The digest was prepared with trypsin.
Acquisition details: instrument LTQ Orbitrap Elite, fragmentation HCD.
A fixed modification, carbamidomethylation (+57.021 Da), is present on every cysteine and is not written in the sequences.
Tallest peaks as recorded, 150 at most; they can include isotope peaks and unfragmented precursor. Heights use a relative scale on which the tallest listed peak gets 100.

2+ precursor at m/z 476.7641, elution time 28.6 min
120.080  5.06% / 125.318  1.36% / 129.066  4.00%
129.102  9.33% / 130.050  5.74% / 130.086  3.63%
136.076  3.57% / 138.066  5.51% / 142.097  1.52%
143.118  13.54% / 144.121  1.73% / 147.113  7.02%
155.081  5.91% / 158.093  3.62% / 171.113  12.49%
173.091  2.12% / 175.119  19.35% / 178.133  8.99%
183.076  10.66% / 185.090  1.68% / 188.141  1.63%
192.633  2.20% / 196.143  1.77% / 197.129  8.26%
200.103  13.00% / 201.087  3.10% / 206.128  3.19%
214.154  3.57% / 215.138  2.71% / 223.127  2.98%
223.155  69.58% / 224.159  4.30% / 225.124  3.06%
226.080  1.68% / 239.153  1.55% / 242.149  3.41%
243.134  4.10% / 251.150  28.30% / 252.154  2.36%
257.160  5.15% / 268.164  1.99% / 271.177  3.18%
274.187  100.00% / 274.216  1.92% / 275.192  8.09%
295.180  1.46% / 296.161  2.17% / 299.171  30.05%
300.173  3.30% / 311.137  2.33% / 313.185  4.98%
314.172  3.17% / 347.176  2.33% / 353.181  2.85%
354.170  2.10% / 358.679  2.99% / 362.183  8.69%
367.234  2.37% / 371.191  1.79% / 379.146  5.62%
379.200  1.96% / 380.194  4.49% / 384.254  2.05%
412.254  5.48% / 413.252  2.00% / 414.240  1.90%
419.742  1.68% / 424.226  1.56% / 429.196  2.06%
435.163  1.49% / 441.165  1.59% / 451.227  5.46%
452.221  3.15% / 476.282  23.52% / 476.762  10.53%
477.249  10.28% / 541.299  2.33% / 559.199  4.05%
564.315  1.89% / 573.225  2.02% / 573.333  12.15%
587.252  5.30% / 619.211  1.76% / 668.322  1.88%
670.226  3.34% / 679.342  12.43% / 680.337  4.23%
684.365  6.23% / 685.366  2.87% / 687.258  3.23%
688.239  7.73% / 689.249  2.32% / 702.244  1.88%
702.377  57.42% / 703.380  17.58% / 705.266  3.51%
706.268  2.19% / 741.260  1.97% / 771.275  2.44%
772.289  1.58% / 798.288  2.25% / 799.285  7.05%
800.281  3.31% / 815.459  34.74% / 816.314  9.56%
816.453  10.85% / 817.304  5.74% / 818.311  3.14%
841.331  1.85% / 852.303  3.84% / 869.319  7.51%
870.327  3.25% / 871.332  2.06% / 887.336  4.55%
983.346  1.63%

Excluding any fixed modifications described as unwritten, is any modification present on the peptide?
No reportable modification.

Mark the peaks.
175.119 -> y1, 274.187 -> y2, 573.333 -> y5, 702.377 -> y6, 815.459 -> y7, 251.150 -> b2, 380.194 -> b3, 451.227 -> b4, 564.315 -> b5, 679.342 -> b6, 158.093 -> y1-NH3, 257.160 -> y2-NH3, 684.365 -> y6-H2O, 362.183 -> b3-H2O, 223.155 -> a2, 476.762 -> prec²⁺, 173.091 -> int EA-CO, 183.076 -> int EA-H2O, 201.087 -> int EA, 215.138 -> int IE-CO, 225.124 -> int IE-H2O, 243.134 -> int IE, 296.161 -> int IEA-H2O, 314.172 -> int IEA, 429.196 -> int EAID, 224.159 -> a2 isotope, 252.154 -> b2 isotope, 275.192 -> y2 isotope, 685.366 -> y6-H2O isotope, 703.380 -> y6 isotope

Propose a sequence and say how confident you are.
HIEAIDVR
Reliability: 99%

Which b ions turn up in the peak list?
b2, b3, b4, b5 and b6.

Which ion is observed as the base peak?
It is y2 at m/z 274.187: the last 2 residues (VR), charge 1+.